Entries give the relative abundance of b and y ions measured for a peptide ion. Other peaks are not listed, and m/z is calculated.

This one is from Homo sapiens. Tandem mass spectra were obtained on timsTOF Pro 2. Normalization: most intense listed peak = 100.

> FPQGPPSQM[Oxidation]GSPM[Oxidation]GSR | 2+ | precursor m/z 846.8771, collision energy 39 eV
-----
373.19 / 90.0% b3+
430.21 / 100.0% b4+
527.26 / 93.3% b5+
563.26 / 90.0% y5+
707.31 / 47.3% y7+
854.35 / 59.3% y8+
982.41 / 70.7% y9+
1263.55 / 62.0% y12+
-----

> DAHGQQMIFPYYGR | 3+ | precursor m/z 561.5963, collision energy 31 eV
-----
319.14 / 9.2% b6++
324.13 / 19.9% b3+
328.16 / 11.0% y5++
384.66 / 10.7% b7++
395.20 / 10.5% y3+
401.70 / 7.6% y6++
509.21 / 19.1% b5+
558.27 / 24.5% y4+
637.27 / 55.5% b6+
655.32 / 100.0% y5+
768.31 / 27.1% b7+
802.39 / 51.9% y6+
881.39 / 18.3% b8+
915.47 / 8.8% y7+
1028.46 / 9.0% b9+
1046.51 / 8.4% y8+
-----

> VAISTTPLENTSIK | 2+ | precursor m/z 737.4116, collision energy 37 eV
-----
573.32 / 47.0% b6+
691.36 / 62.4% y6+
804.45 / 77.8% y7+
901.50 / 77.8% y8+
1103.59 / 100.0% y10+
1190.63 / 52.1% y11+
1303.71 / 88.9% y12+
-----

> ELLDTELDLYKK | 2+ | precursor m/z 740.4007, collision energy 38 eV
-----
243.13 / 69.7% b2+
275.21 / 79.1% y2+
356.22 / 63.6% b3+
438.27 / 36.6% y3+
471.24 / 62.0% b4+
551.36 / 28.1% y4+
572.29 / 9.1% b5+
666.38 / 100.0% y5+
779.47 / 41.6% y6+
908.51 / 39.1% y7+
929.45 / 25.6% b8+
1009.56 / 30.9% y8+
1042.53 / 21.5% b9+
1124.58 / 22.6% y9+
1237.67 / 28.1% y10+
-----

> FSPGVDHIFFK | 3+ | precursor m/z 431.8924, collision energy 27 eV
-----
235.11 / 47.9% b2+
294.18 / 44.6% y2+
441.25 / 37.8% y3+
481.76 / 42.3% y8++
488.25 / 47.6% b5+
530.28 / 79.8% y9++
554.33 / 25.1% y4+
573.80 / 47.9% y10++
691.39 / 41.0% y5+
806.42 / 53.1% y6+
853.42 / 24.1% b8+
905.49 / 35.5% y7+
962.51 / 100.0% y8+
-----

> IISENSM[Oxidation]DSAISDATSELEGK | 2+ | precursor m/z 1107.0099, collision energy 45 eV
-----
314.21 / 96.1% b3+
333.18 / 65.0% y3+
443.25 / 84.0% b4+
446.26 / 100.0% y4+
575.30 / 49.5% y5+
662.34 / 42.2% y6+
763.38 / 56.8% y7+
834.42 / 57.3% y8+
906.39 / 5.3% b8+
949.45 / 77.2% y9+
1036.48 / 53.9% y10+
1064.46 / 55.8% b10+
1149.56 / 68.9% y11+
1220.60 / 45.1% y12+
-----

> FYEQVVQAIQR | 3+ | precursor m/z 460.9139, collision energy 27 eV
-----
303.18 / 70.7% y2+
311.14 / 58.7% b2+
407.25 / 90.0% y7++
416.26 / 47.8% y3+
440.18 / 62.2% b3+
487.30 / 36.3% y4+
568.24 / 100.0% b4+
615.36 / 85.6% y5+
667.31 / 61.7% b5+
714.43 / 49.8% y6+
-----

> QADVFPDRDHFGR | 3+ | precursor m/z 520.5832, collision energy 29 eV
-----
232.14 / 18.2% y2+
258.64 / 16.0% y4++
379.21 / 18.8% y3+
394.20 / 17.3% y6++
414.20 / 10.3% b4+
451.71 / 18.4% y7++
500.24 / 100.0% y8++
516.27 / 29.7% y4+
573.78 / 82.3% y9++
623.31 / 13.9% y10++
631.29 / 24.9% y5+
680.82 / 52.7% y11++
693.32 / 11.5% b12++
716.34 / 41.1% y12++
787.40 / 4.6% y6+
999.48 / 9.4% y8+
-----

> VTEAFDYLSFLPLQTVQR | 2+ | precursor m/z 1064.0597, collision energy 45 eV
-----
401.20 / 32.3% b4+
402.25 / 69.1% y3+
503.29 / 100.0% y4+
663.30 / 51.5% b6+
826.36 / 49.0% b7+
841.49 / 43.1% y7+
939.45 / 41.7% b8+
954.57 / 44.6% y8+
1026.48 / 35.8% b9+
1101.64 / 24.5% y9+
1173.55 / 23.0% b10+
1188.67 / 33.8% y10+
1286.63 / 52.4% b11+
1301.76 / 33.8% y11+
-----

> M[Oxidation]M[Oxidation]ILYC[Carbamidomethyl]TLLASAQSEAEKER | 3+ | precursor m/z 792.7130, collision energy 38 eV
-----
521.25 / 100.0% b4+
632.34 / 45.8% y5+
848.41 / 56.8% y7+
1041.53 / 55.2% y18++
1047.51 / 66.7% y9+
1134.54 / 56.8% y10+
-----